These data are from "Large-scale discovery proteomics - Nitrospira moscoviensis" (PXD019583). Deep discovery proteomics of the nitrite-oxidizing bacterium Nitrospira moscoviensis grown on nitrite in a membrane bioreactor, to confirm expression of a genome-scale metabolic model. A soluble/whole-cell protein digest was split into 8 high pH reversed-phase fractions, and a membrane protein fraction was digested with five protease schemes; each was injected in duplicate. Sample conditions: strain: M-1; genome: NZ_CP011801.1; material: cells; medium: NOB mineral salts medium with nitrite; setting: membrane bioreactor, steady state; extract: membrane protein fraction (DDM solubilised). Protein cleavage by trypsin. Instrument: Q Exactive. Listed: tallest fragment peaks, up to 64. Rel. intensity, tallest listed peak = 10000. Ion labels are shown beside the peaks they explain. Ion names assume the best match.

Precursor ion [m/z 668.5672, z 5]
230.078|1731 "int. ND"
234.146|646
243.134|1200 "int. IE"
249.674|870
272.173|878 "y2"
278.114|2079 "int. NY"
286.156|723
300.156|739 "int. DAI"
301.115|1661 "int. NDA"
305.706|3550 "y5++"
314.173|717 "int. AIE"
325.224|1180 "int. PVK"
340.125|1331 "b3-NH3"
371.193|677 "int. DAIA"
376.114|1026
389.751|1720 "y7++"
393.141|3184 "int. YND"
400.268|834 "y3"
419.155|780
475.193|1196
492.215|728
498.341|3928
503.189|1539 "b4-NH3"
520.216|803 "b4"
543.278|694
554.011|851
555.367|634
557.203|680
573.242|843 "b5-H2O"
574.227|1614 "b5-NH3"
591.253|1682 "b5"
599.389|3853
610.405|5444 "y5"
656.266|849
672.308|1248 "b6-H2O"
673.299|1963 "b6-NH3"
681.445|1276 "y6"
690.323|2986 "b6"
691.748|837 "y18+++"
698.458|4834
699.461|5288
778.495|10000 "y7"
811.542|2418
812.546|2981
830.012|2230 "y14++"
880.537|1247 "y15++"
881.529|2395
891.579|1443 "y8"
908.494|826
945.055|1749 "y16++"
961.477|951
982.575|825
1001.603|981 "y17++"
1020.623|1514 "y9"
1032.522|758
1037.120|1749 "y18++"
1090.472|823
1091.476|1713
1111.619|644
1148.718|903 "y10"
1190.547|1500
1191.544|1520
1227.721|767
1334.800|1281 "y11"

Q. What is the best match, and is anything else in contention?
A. QNNYAVYNDAIAIETPVKWKELPAPIKPR [secure]
Apparently also in the isolation window: SVEEAMKADEVIVTPLIR [z=3] - 498.341: y4, 599.389: y5, 698.458: y6, 811.542: y7, 1090.472: b10